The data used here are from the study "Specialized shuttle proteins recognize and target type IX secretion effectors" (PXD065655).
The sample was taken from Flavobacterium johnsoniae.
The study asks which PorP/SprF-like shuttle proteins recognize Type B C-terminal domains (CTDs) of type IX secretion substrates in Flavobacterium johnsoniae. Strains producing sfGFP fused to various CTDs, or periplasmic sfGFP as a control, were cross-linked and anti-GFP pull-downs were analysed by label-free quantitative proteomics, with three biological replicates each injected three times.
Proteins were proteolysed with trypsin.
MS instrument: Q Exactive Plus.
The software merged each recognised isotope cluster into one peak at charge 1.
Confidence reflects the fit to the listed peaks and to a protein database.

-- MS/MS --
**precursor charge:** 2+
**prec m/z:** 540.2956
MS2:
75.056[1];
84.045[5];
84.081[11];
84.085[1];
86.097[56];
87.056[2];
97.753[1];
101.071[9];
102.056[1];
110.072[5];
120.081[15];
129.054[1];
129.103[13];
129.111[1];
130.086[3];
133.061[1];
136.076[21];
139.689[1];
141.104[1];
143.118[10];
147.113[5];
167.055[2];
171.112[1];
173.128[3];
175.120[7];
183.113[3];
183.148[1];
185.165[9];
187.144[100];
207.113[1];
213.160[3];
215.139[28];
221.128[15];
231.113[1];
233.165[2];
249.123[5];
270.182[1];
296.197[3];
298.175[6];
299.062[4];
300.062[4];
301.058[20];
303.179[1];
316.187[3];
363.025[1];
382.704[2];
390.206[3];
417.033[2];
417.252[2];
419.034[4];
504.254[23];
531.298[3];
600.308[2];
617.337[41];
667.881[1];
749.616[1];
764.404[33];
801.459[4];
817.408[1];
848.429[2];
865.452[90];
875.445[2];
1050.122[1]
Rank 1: TLTFLNSQR (confidence 99%)
Modified residues: none; Chemical formula: C47H78N14O15; Calculated monoisotopic mass: 1078.5771 Da; Precursor mass error: -0.4 ppm; Share of listed intensity explained: 74%; Backbone bonds with an ion: 7 of 8; Protein: 6-phosphogluconolactonase, cycloisomerase 2 family (SAMN05444388_102229, A0A1M5IS92); Position in protein: 100-108; Observed mass: 1078.577 Da; Order taken from the database: T1-L2
Peak assignments: 175.120 = y(1)+ | 303.179 = y(2)+ | 390.206 = y(3)+ | 504.254 = y(4)+ | 617.337 = y(5)+ | 764.404 = y(6)+ | 382.704 = y(6)++ | 865.452 = y(7)+ | 215.139 = b(2)+ | 316.187 = b(3)+ | 600.308 = y(5)-NH3+ | 848.429 = y(7)-NH3+ | 298.175 = b(3)-H2O+ | 187.144 = a(2)+ | 531.298 = p-H2O++ | 221.128 = int(TF-CO) | 231.113 = int(TF-H2O) | 249.123 = int(TF) | 84.045 = Q-NH3 immonium | 86.097 = L/I immonium | 87.056 = N immonium | 101.071 = Q immonium | 120.081 = F immonium